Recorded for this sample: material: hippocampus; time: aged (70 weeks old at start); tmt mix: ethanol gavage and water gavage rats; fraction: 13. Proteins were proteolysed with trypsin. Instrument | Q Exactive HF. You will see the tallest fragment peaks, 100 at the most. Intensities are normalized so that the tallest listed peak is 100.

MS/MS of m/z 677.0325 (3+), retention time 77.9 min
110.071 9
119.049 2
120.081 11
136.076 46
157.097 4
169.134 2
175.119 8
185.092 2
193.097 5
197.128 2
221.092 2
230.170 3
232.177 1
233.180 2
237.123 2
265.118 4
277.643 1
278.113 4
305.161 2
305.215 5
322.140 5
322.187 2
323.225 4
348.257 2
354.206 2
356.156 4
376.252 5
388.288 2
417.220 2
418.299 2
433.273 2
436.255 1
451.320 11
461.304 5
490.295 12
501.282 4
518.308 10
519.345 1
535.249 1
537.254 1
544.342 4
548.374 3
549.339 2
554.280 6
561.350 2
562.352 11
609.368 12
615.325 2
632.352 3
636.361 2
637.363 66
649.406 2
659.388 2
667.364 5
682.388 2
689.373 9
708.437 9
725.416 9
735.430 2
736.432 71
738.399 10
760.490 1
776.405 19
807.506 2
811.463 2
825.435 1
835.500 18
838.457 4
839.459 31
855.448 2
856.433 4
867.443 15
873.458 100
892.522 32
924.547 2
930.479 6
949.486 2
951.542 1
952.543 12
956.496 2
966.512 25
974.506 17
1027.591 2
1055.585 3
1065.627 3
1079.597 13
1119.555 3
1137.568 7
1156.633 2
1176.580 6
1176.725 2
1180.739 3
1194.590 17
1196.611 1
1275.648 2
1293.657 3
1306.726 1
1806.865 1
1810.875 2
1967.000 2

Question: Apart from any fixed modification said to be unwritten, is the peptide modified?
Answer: Modified: yes (a TMTpro tag on the N-terminus).

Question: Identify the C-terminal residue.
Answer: Residue: arginine (R).

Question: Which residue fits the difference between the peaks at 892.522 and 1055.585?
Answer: Observed difference: 163.063. Matching residue: tyrosine (Y). Residue mass: 163.063.

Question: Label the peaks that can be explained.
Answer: {"y1": 175.119, "y2": 322.187, "y4": 518.308, "y5": 632.352, "y6": 689.373, "y7": 776.405, "y8": 873.458, "y9": 974.506, "y10": 1137.568, "y11": 1194.590, "y12": 1293.657, "b1": 376.252, "b2": 433.273, "b3": 490.295, "b4": 637.363, "b5": 736.432, "b6": 835.500, "b7": 892.522, "b8": 1055.585, "b9": 1156.633, "y2-NH3": 305.161, "y4-NH3": 501.282, "y5-NH3": 615.325, "y8-H2O": 855.448, "y8-NH3": 856.433, "y9-H2O": 956.496, "y10-H2O": 1119.555, "y11-H2O": 1176.580, "y12-H2O": 1275.648, "a1": 348.257, "a4": 609.368, "a5": 708.437, "a6": 807.506, "a8": 1027.591, "VG internal": 157.097, "PV-CO internal": 169.134, "PS internal": 185.092, "GY-CO internal": 193.097, "PV internal": 197.128, "GY internal": 221.092, "YT-CO internal": 237.123, "YT internal": 265.118, "GYT internal": 322.140, "PSGN internal": 356.156, "immonium F": 120.081, "immonium Y": 136.076, "tag ion": 305.215}

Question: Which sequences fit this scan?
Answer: (tmtpro)-AGGFVVGYTPSGNPVFR (0.99)
Probable second peptide in the scan: (tmtpro)-GVTYNIIVEALHNQR (3+), giving y3 417.220, b2 461.304, y4 554.280, b3 562.352, y5 667.364, b4 725.416, y6 738.399, b5 839.459, y7 867.443, b6 952.543, y8 966.512, b7 1065.627, y9 1079.597, y11 1306.726